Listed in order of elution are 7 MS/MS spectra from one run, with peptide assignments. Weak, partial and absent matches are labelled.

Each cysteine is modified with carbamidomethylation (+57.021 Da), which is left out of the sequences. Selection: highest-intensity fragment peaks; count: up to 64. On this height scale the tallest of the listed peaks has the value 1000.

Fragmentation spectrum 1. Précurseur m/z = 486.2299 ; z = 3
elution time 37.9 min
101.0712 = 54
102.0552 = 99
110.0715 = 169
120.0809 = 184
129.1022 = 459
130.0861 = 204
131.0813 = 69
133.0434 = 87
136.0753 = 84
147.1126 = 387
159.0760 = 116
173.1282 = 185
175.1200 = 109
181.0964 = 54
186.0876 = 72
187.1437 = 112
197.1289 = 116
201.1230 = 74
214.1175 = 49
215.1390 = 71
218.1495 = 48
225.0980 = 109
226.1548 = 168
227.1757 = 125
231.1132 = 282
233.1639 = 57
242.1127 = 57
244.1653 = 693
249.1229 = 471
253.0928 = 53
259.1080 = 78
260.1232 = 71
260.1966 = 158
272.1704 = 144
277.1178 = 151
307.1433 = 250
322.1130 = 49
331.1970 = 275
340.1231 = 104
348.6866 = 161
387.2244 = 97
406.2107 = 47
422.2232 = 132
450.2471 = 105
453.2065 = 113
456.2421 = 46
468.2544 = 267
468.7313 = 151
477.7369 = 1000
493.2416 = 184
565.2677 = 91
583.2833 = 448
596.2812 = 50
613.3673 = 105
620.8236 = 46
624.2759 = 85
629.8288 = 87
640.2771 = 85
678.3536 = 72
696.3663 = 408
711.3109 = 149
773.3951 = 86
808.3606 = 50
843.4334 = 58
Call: TGTLTTNQM(ox)SVCK 0.90
Fragment ions: 101.07 -> imm Q, 129.10 -> y1-H2O, 130.09 -> y1-NH3, 131.08 -> a2, 133.04 -> imm C(cam), 147.11 -> y1, 159.08 -> b2, 242.11 -> b3-H2O, 260.12 -> b3, 307.14 -> y2, 406.21 -> y3, 456.24 -> b5-H2O, 493.24 -> y4, 640.28 -> y5
Apparently also in the isolation window: EFIDHSPK [z=2] - 244.17 -> y2, 277.12 -> b2, 331.20 -> y3, 468.25 -> y4, 583.28 -> y5, 696.37 -> y6, 843.43 -> y7

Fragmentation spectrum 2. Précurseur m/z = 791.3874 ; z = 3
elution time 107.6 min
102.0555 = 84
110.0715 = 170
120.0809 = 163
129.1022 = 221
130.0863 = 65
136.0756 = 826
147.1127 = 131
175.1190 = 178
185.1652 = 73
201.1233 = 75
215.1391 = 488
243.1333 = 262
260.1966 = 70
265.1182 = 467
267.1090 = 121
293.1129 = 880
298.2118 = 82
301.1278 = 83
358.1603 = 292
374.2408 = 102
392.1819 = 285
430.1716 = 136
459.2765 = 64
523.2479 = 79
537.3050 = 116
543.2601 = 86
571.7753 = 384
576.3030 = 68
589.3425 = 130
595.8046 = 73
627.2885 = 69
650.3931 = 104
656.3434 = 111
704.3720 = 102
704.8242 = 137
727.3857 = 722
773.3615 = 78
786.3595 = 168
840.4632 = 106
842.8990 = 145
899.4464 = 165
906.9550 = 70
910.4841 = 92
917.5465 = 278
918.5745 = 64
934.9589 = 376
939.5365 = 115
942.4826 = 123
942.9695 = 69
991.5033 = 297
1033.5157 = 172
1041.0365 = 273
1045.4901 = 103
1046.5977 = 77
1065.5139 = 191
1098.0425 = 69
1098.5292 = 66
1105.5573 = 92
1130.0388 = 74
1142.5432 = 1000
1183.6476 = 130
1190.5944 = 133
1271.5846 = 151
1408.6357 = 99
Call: IEDMAMM(ox)THLHEPAVLYNLK 0.50 or IEDMAM(ox)MTHLHEPAVLYNLK 0.50
Too few site-determining ions to place the modification firmly.
Fragment ions for the leading candidate: 102.06 -> imm E, 110.07 -> imm H, 129.10 -> y1-H2O, 130.09 -> y1-NH3, 136.08 -> imm Y, 147.11 -> y1, 215.14 -> a2, 243.13 -> b2, 260.20 -> y2, 358.16 -> b3, 374.24 -> y3, 459.28 -> y8²⁺, 537.31 -> y4, 650.39 -> y5, 906.96 -> y15²⁺, 910.48 -> y16-CH4SO²⁺, 917.55 -> y8, 942.48 -> y16²⁺, 1033.52 -> y18-CH4SO²⁺, 1046.60 -> y9, 1065.51 -> y18²⁺, 1098.04 -> y19-CH4SO²⁺, 1130.04 -> y19²⁺, 1183.65 -> y10
Apparently also in the isolation window: YEVLALLYHEPPEDDKASQR [z=3] - 175.12 -> y1, 293.11 -> b2, 392.18 -> b3, 576.30 -> b5, 589.34 -> y5, 704.37 -> y6, 1045.49 -> y9, 1142.54 -> y10, 1271.58 -> y11

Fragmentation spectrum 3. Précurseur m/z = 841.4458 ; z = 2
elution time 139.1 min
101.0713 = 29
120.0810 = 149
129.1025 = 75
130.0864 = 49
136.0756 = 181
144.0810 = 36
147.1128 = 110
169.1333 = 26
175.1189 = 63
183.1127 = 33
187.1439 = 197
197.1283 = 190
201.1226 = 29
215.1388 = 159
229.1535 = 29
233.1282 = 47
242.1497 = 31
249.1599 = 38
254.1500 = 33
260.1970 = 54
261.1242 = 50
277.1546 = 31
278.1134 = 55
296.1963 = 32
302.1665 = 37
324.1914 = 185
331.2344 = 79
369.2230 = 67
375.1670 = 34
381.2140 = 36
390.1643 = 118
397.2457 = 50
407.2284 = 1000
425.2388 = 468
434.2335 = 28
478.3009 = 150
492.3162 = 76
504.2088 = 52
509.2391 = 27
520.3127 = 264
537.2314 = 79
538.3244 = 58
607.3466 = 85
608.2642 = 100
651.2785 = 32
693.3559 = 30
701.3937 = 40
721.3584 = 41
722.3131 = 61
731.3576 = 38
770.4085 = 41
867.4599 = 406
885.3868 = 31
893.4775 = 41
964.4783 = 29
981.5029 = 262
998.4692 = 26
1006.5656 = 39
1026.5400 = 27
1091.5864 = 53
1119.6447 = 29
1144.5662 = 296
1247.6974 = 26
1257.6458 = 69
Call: (pyro)-QVLTLYNPYEFALK 0.99
Fragment ions: 101.07 -> imm Q, 120.08 -> imm F, 129.10 -> y1-H2O, 130.09 -> y1-NH3, 136.08 -> imm Y, 147.11 -> y1, 183.11 -> a2, 187.14 -> internal LT-CO, 197.13 -> internal LT-H2O, 215.14 -> internal LT, 233.13 -> internal PY-CO, 249.16 -> internal LY-CO, 260.20 -> y2, 261.12 -> internal PY, 277.15 -> internal LY, 278.11 -> internal YN, 296.20 -> a3, 324.19 -> b3, 331.23 -> y3, 375.17 -> internal YNP, 390.16 -> internal PYE, 397.25 -> a4, 407.23 -> b4-H2O, 425.24 -> b4, 434.23 -> y7²⁺, 478.30 -> y4, 504.21 -> internal NPYE, 520.31 -> b5-H2O, 537.23 -> internal PYEF, 538.32 -> b5, 607.35 -> y5, 721.36 -> internal PYEFAL, 770.41 -> y6, 867.46 -> y7, 964.48 -> y8-NH3, 981.50 -> y8, 1144.57 -> y9, 1257.65 -> y10

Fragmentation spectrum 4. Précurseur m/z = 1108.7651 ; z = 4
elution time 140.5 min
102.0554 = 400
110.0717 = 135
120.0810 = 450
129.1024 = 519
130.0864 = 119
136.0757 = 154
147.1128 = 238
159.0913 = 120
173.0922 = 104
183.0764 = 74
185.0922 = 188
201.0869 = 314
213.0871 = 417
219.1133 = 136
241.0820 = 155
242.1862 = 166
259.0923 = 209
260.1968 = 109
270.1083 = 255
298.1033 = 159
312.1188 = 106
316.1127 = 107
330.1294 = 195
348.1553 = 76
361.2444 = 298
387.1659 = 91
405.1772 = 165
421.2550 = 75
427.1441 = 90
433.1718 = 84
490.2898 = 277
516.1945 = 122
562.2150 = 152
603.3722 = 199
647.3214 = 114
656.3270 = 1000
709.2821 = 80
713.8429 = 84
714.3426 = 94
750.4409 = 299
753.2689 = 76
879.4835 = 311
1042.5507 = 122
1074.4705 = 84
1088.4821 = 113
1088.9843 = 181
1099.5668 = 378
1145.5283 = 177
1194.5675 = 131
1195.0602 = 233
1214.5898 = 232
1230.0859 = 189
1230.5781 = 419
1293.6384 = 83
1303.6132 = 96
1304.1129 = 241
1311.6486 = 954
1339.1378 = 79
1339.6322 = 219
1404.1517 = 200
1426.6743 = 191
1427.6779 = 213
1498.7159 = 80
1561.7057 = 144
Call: LKPESM(ox)YETWEDDLDGIHIVAFAEEADPDGYEFLETLK 0.90
Fragment ions: 102.06 -> imm E, 110.07 -> imm H, 120.08 -> imm F, 129.10 -> y1-H2O, 130.09 -> y1-NH3, 136.08 -> imm Y, 147.11 -> y1, 159.09 -> imm W, 173.09 -> internal AE-CO, 183.08 -> internal AE-H2O, 185.09 -> internal DP-CO, 201.09 -> internal AE, 213.09 -> internal DP, 219.11 -> internal AF, 241.08 -> internal EE-H2O, 242.19 -> b2, 259.09 -> internal EE, 260.20 -> y2, 270.11 -> internal PDG, 298.10 -> internal EAD-H2O, 312.12 -> internal AEE-H2O, 316.11 -> internal EAD, 330.13 -> internal AEE, 348.16 -> internal FAE, 361.24 -> y3, 421.26 -> internal GIHI, 433.17 -> internal PDGY, 490.29 -> y4, 562.22 -> internal PDGYE, 603.37 -> y5, 647.32 -> y11-H2O²⁺, 656.33 -> y11²⁺, 709.28 -> internal PDGYEF, 713.84 -> y12²⁺, 714.34 -> y12²⁺ 13C, 750.44 -> y6, 879.48 -> y7, 1042.55 -> y8, 1088.48 -> b18²⁺, 1088.98 -> b18²⁺ 13C, 1099.57 -> y9, 1194.57 -> b20²⁺, 1195.06 -> b20²⁺ 13C, 1214.59 -> y10, 1230.09 -> b21²⁺, 1230.58 -> b21²⁺ 13C, 1293.64 -> y11-H2O, 1303.61 -> b22²⁺, 1304.11 -> b22²⁺ 13C, 1311.65 -> y11, 1339.14 -> b23²⁺, 1339.63 -> b23²⁺ 13C, 1426.67 -> y12, 1427.68 -> y12 13C

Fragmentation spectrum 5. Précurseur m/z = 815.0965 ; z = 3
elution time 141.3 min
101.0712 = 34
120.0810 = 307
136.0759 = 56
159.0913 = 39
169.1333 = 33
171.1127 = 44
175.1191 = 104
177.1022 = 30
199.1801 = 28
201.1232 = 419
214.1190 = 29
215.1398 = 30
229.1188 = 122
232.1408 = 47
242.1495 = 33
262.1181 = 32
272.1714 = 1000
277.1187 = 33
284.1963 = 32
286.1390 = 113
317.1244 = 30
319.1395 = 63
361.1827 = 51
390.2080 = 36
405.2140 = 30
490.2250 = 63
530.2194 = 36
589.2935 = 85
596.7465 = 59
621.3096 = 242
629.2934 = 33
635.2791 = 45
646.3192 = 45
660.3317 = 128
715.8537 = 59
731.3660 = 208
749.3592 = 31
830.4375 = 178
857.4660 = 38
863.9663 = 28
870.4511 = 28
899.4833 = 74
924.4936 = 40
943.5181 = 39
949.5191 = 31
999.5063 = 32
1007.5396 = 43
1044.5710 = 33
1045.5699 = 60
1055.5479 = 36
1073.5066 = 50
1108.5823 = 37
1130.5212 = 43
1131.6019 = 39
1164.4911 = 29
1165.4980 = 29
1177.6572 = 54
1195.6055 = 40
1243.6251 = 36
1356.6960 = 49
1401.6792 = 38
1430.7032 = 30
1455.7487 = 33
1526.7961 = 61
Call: DIGFNVAVLLTNLSEHVPHDPR 0.90
Fragment ions: 120.08 -> imm F, 171.11 -> internal IG, 175.12 -> y1, 201.12 -> a2, 214.12 -> internal NV, 215.14 -> internal LT, 229.12 -> b2, 262.12 -> internal FN, 272.17 -> y2, 284.20 -> internal AVL, 286.14 -> b3, 319.14 -> internal GFN, 530.22 -> b5-NH3, 621.31 -> y5, 629.29 -> b6-NH3, 646.32 -> b6, 863.97 -> y15²⁺, 899.48 -> y16²⁺, 1073.51 -> y9, 1401.68 -> y12
Apparently also in the isolation window: TASEM(ox)VLADDNFSTIVAAVEEGR [z=3] - 232.14 -> y2, 361.18 -> y3, 490.23 -> y4, 589.29 -> y5, 660.33 -> y6, 731.37 -> y7, 830.44 -> y8, 943.52 -> y9, 1044.57 -> y10, 1131.60 -> y11

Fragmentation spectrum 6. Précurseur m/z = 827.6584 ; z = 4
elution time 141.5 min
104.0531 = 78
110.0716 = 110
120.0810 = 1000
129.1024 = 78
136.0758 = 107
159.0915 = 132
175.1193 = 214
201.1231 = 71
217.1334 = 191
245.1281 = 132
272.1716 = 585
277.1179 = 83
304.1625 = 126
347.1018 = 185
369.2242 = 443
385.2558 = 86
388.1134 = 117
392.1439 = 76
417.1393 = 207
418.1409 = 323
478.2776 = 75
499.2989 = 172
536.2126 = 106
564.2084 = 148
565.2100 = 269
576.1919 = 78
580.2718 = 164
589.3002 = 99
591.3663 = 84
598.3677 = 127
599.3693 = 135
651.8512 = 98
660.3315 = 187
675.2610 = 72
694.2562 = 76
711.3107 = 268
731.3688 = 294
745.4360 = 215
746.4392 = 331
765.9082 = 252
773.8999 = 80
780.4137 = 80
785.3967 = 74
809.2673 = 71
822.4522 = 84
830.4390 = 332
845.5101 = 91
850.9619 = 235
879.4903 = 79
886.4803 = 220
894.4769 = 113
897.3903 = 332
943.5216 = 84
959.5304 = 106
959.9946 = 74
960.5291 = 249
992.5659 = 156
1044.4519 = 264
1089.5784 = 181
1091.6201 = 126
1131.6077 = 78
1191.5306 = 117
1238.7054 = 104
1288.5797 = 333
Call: ILNHIMAVTTHALDIGAM(ox)TPFFWMFEER 0.99
Fragment ions: 104.05 -> imm M, 110.07 -> imm H, 120.08 -> imm F, 159.09 -> imm W, 175.12 -> y1, 304.16 -> y2, 478.28 -> b4, 580.27 -> y4, 591.37 -> b5, 651.85 -> b12²⁺, 711.31 -> y5, 765.91 -> b14²⁺, 822.45 -> b15²⁺, 850.96 -> b16²⁺, 886.48 -> b17²⁺, 897.39 -> y6, 959.99 -> b18²⁺, 1044.45 -> y7, 1191.53 -> y8, 1288.58 -> y9

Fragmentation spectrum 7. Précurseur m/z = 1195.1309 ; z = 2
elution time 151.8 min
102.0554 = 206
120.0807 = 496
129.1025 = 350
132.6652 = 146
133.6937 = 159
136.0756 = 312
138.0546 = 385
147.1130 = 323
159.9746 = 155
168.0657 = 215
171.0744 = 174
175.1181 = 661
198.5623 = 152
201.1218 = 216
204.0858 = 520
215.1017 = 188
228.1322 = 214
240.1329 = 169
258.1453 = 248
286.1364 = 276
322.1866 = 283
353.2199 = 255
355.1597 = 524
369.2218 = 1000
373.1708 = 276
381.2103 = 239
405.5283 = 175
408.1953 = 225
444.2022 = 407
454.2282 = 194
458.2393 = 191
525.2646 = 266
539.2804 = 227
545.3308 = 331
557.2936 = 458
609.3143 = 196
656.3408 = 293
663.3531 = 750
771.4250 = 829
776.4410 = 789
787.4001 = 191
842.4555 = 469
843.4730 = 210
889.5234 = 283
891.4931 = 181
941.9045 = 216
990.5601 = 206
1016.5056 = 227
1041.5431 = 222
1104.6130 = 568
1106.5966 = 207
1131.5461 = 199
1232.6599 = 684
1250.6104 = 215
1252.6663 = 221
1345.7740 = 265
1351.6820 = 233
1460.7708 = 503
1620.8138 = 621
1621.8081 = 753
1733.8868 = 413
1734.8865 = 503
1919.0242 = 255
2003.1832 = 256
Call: VDASVALLCDIQNTIINNLFR 0.99
Fragment ions: 120.08 -> imm F, 175.12 -> y1, 215.10 -> b2, 258.15 -> a3, 286.14 -> b3, 322.19 -> y2, 355.16 -> b4-H2O, 373.17 -> b4, 454.23 -> b5-H2O, 458.24 -> internal ALLC, 525.26 -> b6-H2O, 663.35 -> y5, 776.44 -> y6, 889.52 -> y7, 990.56 -> y8, 1104.61 -> y9, 1232.66 -> y10, 1345.77 -> y11, 1460.77 -> y12, 1620.81 -> y13, 1621.81 -> y13 13C, 1733.89 -> y14, 1734.89 -> y14 13C

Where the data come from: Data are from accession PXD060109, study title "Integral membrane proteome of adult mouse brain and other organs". The specimen is from Mus musculus. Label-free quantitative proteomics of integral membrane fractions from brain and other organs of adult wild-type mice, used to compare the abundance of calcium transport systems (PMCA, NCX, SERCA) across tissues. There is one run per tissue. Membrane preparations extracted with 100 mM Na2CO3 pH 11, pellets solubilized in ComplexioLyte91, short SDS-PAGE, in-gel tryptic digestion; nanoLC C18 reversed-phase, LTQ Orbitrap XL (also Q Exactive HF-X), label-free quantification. Conditions of this sample: genotype: wild type; material: skeletal muscle; extract: integral membrane fraction (carbonate-extracted); time: adult. Proteolysis: trypsin.